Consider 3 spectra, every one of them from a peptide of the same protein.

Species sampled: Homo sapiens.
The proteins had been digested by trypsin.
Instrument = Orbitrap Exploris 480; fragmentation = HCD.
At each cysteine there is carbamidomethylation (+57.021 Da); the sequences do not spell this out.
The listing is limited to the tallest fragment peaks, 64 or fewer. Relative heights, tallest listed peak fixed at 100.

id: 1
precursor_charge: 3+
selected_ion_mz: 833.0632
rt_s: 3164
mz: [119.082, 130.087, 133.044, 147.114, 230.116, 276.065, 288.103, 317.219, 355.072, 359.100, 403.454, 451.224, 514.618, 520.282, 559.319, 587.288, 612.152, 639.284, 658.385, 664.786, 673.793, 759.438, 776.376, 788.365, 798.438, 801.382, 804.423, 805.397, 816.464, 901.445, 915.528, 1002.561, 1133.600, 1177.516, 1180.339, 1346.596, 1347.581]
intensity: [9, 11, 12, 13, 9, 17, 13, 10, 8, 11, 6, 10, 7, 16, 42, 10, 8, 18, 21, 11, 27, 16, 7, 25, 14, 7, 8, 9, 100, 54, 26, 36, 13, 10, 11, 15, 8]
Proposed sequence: LPM(ox)QTSNICDTSMSVGTVGGQGIK [confident]
Peak assignments:
147.114,y(1) +K
317.219,y(3) +GI
559.319,y(6) +GGQ
658.385,y(7) +V
759.438,y(8) +T
816.464,y(9) +G
915.528,y(10) +V
1002.561,y(11) +S
1133.600,y(12) +M
587.288,b(5)
788.365,b(7) +SN
901.445,b(8) +I
130.087,y(1)-NH3
798.438,y(9)-H2O
230.116,int QT
276.065,int CD
133.044,imm(C(cam))

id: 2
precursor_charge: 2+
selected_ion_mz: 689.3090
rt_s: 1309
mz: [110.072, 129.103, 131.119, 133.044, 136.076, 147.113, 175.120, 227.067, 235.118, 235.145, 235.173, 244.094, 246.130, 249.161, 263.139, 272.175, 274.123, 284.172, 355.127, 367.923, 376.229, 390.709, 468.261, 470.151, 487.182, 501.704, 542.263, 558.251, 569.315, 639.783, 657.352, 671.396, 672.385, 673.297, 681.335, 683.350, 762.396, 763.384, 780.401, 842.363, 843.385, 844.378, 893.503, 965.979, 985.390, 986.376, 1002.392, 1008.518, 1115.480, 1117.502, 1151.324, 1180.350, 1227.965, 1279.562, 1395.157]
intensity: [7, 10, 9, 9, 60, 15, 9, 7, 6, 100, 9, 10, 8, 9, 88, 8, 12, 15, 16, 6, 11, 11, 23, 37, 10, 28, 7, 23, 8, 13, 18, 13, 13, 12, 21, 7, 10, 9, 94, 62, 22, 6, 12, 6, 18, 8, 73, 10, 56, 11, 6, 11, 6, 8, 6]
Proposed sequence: VYLCGQDEEHK [confident]
Peak assignments:
147.113,y(1) +K
284.172,y(2) +H
542.263,y(4) +EE
842.363,y(7) +GQD
1002.392,y(8) +C
501.704,y(8)^2
1115.480,y(9) +L
558.251,y(9)^2
639.783,y(10)^2 +Y
263.139,b(2) +VY
376.229,b(3) +L
129.103,y(1)-H2O
235.145,a(2)
244.094,int QD
246.130,int LC-CO
274.123,int LC
110.072,imm(H)
133.044,imm(C(cam))
136.076,imm(Y)

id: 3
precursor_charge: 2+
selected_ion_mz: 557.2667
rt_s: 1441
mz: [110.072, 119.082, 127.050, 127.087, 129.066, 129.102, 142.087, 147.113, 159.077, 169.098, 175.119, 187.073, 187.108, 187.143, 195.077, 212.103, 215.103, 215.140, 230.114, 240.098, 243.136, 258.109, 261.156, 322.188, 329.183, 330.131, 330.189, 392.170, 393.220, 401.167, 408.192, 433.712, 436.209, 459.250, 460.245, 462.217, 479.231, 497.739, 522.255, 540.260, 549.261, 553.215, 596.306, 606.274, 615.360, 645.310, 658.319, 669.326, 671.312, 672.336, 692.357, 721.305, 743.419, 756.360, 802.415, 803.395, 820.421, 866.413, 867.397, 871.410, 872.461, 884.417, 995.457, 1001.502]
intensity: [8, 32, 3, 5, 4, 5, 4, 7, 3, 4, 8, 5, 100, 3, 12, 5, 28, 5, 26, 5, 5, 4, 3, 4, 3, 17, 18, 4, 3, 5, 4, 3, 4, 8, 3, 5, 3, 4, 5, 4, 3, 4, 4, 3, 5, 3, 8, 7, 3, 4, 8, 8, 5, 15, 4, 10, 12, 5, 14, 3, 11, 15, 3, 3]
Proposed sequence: TQQSFEM(ox)VK [confident]
Peak assignments:
147.113,y(1) +K
393.220,y(3) +M(ox)V
522.255,y(4) +E
669.326,y(5) +F
756.360,y(6) +S
884.417,y(7) +Q
230.114,b(2) +TQ
721.305,b(6)
129.102,y(1)-H2O
692.357,y(6)-CH4SO
820.421,y(7)-CH4SO
866.413,y(7)-H2O
867.397,y(7)-NH3
433.712,y(7)-H2O^2
995.457,y(8)-NH3
497.739,y(8)-H2O^2
212.103,b(2)-H2O

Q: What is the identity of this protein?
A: Desmocollin-1 (DSC1, Q08554).

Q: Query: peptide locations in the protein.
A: LPMQTSNICDTSMSVGTVGGQGIK (752-775), TQQSFEMVK (776-784), VYLCGQDEEHK (831-841).

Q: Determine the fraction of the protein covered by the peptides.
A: 44 of the 894 residues, or 5%.